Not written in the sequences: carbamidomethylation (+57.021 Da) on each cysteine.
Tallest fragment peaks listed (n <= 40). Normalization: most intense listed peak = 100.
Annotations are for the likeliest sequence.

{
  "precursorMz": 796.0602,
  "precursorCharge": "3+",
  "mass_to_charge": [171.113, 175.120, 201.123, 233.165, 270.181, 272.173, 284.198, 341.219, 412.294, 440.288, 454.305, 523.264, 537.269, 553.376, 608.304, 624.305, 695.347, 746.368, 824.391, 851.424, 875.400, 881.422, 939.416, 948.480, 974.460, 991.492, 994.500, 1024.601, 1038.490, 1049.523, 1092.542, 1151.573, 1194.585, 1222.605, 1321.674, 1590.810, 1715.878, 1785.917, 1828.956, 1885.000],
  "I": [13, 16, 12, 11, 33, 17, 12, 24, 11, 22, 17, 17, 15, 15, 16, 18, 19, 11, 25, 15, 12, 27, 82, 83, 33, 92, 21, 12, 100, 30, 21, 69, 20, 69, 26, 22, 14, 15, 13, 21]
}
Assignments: y(1) at 175.120; y(7) at 746.368; y(8) at 875.400; y(10) at 1151.573; b(10) at 1049.523
First choice: TILVADEGSYVSYIEGCSAPVR, 60% / something unlisted, 40%
Precursor neutral mass: 2385.159 Da

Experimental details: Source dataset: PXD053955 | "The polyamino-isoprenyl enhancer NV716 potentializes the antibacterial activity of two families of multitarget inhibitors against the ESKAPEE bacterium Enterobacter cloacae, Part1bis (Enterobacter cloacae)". Source organism: Enterobacter cloacae. The digest was prepared with trypsin. The measurements were made on Q Exactive Plus. These are deconvoluted peaks, so an ion of higher charge, the precursor included, can appear at its 1+ m/z.